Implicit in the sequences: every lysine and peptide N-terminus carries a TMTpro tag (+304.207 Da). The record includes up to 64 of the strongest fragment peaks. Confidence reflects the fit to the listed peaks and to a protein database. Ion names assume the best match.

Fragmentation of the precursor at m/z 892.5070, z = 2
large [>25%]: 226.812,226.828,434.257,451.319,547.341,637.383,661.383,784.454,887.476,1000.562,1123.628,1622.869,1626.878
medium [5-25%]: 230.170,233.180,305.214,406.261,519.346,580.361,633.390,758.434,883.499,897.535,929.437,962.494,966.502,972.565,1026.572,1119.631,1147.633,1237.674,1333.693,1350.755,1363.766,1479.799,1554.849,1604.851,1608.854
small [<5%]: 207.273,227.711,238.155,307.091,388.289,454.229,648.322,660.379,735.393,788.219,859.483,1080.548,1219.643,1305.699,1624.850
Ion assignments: 305.214 -> intact tag; 406.261 -> a1+; 434.257 -> b1+; 451.319 -> y1+; 454.229 -> LNPE internal; 519.346 -> a2+; 547.341 -> b2+; 580.361 -> y2+; 633.390 -> a3+; 637.383 -> y3+; 661.383 -> b3+; 758.434 -> b4+; 784.454 -> y4+; 859.483 -> a5+; 883.499 -> parent-H2O++; 887.476 -> b5+; 897.535 -> y5+; 972.565 -> a6+; 1000.562 -> b6+; 1026.572 -> y6+; 1119.631 -> a7+; 1123.628 -> y7+; 1147.633 -> b7+; 1237.674 -> y8+; 1305.699 -> a9+; 1333.693 -> b9+; 1350.755 -> y9+
Interpretation: ELNPELFGEK - 0.99
Precursor mass error: -1.0 ppm; Protein: Uncharacterized protein (Bd3261, Q6MIA5); Measured neutral mass: 1782.999 Da; Order not fixed by the main ion series: none

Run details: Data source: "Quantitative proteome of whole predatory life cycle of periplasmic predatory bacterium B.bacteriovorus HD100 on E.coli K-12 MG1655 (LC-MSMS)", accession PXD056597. This one is from Bdellovibrio bacteriovorus HD100. Experimental condition: strain: HD100 and K-12 MG1655; material: cell pellet; genotype: wild type; medium: Ca/HEPES buffer. The digest was prepared with trypsin. These spectra were measured on Orbitrap Fusion Lumos.